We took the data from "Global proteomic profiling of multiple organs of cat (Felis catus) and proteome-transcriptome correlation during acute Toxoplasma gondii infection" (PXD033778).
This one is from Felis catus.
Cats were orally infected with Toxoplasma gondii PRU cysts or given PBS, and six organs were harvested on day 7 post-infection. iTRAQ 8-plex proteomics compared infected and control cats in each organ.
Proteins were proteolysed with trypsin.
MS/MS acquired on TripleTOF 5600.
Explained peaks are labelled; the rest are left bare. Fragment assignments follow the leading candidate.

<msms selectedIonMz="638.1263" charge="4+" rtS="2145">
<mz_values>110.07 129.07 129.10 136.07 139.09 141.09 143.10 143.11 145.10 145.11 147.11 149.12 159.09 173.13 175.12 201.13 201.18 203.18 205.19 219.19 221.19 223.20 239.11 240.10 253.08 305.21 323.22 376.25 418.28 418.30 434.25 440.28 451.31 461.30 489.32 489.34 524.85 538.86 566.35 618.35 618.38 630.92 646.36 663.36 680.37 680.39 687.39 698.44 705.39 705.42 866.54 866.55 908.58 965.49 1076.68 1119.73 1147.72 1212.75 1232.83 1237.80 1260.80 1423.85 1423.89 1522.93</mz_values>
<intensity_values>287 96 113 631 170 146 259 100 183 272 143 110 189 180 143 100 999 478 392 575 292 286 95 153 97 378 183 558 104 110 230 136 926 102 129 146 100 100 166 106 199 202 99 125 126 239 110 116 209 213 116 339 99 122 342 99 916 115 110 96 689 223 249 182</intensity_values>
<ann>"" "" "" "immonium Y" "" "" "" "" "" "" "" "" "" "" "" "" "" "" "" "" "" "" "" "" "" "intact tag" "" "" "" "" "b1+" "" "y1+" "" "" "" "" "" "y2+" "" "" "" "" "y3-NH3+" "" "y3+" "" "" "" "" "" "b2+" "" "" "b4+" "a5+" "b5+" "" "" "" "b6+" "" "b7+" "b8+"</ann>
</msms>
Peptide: [+304.2054]-EK[+304.2054]PLALYVFSLNDK[+304.2054]
Confidence in the match: highly likely
Mods: an iTRAQ 8-plex tag on the N-terminus, an iTRAQ 8-plex tag on K2 and an iTRAQ 8-plex tag on K14; Chemical formula: C98[13C]21H193N26[15N]3O31; Precursor mass error: -10.7 ppm; Intensity explained: 36%; Backbone bonds with an ion: 10 of 13; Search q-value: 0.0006; From protein: Aldehyde dehydrogenase (ALDH3A1, A0ABI7XUD7); Location: 384-397; Protein's organism: Felis catus; Measured neutral mass: 2548.476 Da; Order not fixed by the main ion series: P3-L4, F9-L11